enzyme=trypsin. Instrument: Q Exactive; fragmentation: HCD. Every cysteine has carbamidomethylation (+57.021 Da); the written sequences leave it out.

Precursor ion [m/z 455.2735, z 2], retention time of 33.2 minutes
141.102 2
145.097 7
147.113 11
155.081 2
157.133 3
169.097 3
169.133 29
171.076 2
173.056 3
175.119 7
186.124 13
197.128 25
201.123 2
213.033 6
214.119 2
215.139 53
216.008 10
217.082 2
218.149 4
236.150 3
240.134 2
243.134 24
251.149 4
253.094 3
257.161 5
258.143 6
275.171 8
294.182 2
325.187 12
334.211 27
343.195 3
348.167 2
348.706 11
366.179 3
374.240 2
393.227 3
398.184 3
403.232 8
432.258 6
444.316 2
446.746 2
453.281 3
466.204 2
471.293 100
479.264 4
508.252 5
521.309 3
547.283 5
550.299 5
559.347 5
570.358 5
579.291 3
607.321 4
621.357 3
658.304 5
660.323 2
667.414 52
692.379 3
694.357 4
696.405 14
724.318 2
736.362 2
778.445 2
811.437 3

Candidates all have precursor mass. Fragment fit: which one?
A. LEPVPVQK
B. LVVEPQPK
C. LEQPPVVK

Result: A, LEPVPVQK.

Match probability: 99%
Matched peaks:
147.113: y1
169.133: internal PV-CO
197.128: internal PV
215.139: a2
236.150: y4^2+
243.134: b2
257.161: y2-H2O
258.143: y2-NH3
275.171: y2
294.182: internal PVP
325.187: internal PVQ
334.211: y6^2+
374.240: y3
453.281: y4-H2O
471.293: y4
521.309: internal PVPVQ
570.358: y5
667.414: y6
778.445: y7-H2O
Likely interfering peptide: NVHDLLAK (2+, m/z 455.26): b2 214.119, y2 218.149, y4 444.316, b4 466.204, y5 559.347, b5 579.291, y6 696.405